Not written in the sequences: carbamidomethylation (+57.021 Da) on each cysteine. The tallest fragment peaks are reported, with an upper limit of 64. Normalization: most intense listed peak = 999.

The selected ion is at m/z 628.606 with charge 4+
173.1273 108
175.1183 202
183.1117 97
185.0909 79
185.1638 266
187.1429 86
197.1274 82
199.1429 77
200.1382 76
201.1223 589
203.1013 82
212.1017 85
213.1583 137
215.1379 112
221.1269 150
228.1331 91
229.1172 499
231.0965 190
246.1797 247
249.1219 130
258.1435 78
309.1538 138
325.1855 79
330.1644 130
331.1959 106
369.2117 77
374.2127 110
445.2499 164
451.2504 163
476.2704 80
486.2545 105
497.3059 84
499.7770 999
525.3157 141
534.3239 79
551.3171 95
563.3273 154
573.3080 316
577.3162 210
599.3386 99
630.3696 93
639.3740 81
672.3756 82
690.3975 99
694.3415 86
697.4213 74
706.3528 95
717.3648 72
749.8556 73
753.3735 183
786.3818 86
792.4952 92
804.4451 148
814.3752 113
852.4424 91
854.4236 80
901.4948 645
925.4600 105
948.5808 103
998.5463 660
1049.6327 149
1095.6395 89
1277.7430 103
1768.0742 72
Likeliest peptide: VETGVLKPGTLVTFAPPNLTTEVK - 99%
PTMs: none
Molecular formula: C115H191N27O35
Theoretical neutral mass: 2510.3996 Da
Protein's organism: Sparus aurata
Assignments:
499.7770 y9^2
998.5463 y9
901.4948 y8
201.1223 a2
229.1172 b2
185.1638 internal VL-CO
246.1797 y2
577.3162 y5
231.0965 internal ET
451.2504 y8^2
221.1269 internal TF-CO
804.4451 y7
309.1538 internal PPN
213.1583 internal VL
249.1219 internal TF
330.1644 b3
215.1379 internal TL
486.2545 b5
1277.7430 b13-H2O
690.3975 y6
599.3386 b6
228.1331 internal NL
1095.6395 b11
187.1429 internal TL-CO
212.1017 internal PN
197.1274 internal TL-H2O
203.1013 internal TT
639.3740 b13-H2O^2
476.2704 y4
185.0909 internal TT-H2O
325.1855 internal PNL
258.1435 internal TGV
369.2117 internal PGTL
200.1382 internal NL-CO

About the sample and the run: The biological source of the sample is Sparus aurata. The sample was digested using trypsin. Recorded on Q Exactive.